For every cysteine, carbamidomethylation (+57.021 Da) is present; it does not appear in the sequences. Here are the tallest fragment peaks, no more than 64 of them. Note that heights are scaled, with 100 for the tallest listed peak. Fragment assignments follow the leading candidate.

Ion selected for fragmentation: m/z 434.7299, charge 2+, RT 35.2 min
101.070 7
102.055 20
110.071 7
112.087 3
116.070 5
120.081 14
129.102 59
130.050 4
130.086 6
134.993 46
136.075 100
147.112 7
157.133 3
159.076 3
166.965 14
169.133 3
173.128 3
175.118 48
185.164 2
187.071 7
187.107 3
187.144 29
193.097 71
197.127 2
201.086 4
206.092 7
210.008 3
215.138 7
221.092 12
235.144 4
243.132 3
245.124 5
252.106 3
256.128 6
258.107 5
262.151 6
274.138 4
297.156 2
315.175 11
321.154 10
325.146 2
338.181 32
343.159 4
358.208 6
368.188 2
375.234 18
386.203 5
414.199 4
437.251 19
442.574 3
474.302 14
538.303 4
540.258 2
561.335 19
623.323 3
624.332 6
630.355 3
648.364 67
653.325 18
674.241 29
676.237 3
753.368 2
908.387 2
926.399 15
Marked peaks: 112.09: imm(R-NH3), 136.08: imm(Y), 175.12: y1, 187.11: int. SV, 193.10: a2, 221.09: b2, 245.12: y2-NH3, 256.13: int. SSV-H2O, 262.15: y2, 274.14: int. SSV, 358.21: y3-NH3, 375.23: y3, 474.30: y4, 561.34: y5, 630.36: y6-H2O, 648.36: y6
Plausible peptides: {"GYSSVLSR": 0.99}
PTMs: none
Molecular formula: C37H61N11O13
Share of listed intensity explained: 46%
Protein: Antitoxin (HMPREF9195_00517, A0AA87NRW5)
Residues: 81-88
Observed mass: 867.445 Da
Order not fixed by the main ion series: G1-Y2

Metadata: Sample conditions: material: cell pellet. Digestion was done with trypsin. The instrument used was Q Exactive.